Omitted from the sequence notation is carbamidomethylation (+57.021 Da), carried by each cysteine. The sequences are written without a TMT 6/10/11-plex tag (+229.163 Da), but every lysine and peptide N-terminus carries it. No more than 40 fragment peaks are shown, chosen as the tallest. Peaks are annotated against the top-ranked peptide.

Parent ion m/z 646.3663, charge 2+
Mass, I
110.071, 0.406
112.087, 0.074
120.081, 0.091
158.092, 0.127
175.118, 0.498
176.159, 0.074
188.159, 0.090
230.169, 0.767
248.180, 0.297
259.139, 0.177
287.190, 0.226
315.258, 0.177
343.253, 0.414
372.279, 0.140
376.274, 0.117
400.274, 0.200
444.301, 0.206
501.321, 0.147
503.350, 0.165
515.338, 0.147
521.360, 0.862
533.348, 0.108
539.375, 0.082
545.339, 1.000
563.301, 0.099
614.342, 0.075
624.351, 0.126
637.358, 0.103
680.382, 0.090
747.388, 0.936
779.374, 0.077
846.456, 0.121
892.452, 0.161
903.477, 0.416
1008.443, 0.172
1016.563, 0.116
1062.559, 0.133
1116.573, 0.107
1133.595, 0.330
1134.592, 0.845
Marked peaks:
- 175.118: y1 +R
- 545.339: y5
- 892.452: y8 +TMD
- 287.190: b1 +G
- 400.274: b2 +I
- 501.321: b3 +T
- 747.388: b5 +MD
- 846.456: b6 +V
- 903.477: b7 +G
- 1016.563: b8 +L
- 158.092: y1-NH3
- 259.139: y2-NH3
- 372.279: a2
- 637.358: p-H2O++
- 112.087: immonium R-NH3
- 230.169: intact tag
Candidate: GITMDVGLTR, secure, 99%
Molecular formula: C52[13C]4H99N14[15N]O17S | Calculated mass: 1290.7169 Da | Matched intensity: 50% | Protein: Tr-type G domain-containing protein (NEMVEDRAFT_v1g86416, A7RM15) | Taxon: Nematostella vectensis | Order not shown by the fragments: M4-D5

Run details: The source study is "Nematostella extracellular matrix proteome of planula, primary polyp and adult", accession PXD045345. The analysed material came from Nematostella vectensis. Sample details: material: decellularized mesoglea (extracellular matrix). Proteolysis: trypsin. Measurements were performed with Q Exactive as the instrument.